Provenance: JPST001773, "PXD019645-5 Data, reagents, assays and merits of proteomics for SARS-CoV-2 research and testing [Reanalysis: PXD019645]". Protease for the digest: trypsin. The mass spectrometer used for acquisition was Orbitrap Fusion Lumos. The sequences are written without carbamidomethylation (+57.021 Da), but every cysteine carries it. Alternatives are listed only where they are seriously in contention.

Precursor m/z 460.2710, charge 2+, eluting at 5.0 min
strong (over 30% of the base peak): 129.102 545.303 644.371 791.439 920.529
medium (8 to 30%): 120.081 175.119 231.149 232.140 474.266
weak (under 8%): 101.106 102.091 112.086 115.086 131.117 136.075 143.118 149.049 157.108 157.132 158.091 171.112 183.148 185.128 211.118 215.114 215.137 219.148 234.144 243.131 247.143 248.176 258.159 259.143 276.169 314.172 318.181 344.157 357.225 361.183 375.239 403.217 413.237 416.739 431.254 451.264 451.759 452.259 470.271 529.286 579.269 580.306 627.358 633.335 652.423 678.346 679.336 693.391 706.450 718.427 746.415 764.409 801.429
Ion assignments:
mz,ion
175.119,y1+ +R
232.140,y2+ +G
361.183,y3+ +E
474.266,y4+ +L
545.303,y5+ +A
644.371,y6+ +V
791.439,y7+ +F
276.169,b2+ +KF
375.239,b3+ +V
157.108,y1-H2O+
158.091,y1-NH3+
215.114,y2-NH3+
344.157,y3-NH3+
314.172,y6-NH3++
258.159,b2-H2O+
259.143,b2-NH3+
357.225,b3-H2O+
101.106,a1+
248.176,a2+
451.264,parent-H2O++
451.759,parent-NH3++
143.118,internal VA-CO
157.132,internal AL-CO
171.112,internal VA
185.128,internal AL
215.137,internal LE-CO
219.148,internal FV-CO
243.131,internal LE
247.143,internal FV
318.181,internal FVA
413.237,internal VALE
112.086,imm R-NH3
120.081,imm F
Assignment: KFVALEGR, 0.99
Mods: none | Theoretical neutral mass: 918.5287 Da | Precursor mass error: -1.4 ppm | Order not shown by the fragments: none